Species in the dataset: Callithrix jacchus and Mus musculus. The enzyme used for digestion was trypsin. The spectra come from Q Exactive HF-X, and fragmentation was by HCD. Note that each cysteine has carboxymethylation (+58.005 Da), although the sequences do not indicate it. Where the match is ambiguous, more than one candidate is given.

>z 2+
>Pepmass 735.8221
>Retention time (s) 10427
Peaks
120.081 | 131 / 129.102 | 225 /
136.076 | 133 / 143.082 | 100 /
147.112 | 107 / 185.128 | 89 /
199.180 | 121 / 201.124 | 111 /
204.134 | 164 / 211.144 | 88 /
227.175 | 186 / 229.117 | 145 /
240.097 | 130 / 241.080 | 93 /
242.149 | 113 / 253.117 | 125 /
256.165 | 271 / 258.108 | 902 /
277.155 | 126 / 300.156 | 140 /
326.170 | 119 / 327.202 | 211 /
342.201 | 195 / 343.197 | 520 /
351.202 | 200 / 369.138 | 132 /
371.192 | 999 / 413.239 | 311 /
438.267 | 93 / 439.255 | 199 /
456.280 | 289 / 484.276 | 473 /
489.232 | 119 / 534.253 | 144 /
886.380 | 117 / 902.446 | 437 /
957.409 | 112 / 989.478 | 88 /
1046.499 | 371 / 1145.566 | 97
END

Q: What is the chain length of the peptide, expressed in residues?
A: 12 residues in total.

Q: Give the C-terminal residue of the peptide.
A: Lysine, symbol K.

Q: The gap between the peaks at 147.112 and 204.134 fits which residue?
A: The spacing comes out at 57.022. That corresponds to glycine (G), residue mass 57.021.

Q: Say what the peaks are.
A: imm. F 120.081, y1-H2O 129.102, y1 147.112, y2 204.134, b2-H2O 240.097, b2-NH3 241.080, b2 258.108, y3 351.202, b3-NH3 369.138, y7 886.380, y8 957.409

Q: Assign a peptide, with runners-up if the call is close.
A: QEQQASCTWFGK - very strong, 99%

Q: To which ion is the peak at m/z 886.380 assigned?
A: At m/z 886.380 the ion is y7, which denotes the last 7 residues (SCTWFGK), charge 1+.

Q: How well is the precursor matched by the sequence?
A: Error +3.5 ppm vs. calculated m/z 735.8195.

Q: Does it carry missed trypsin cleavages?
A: There are none.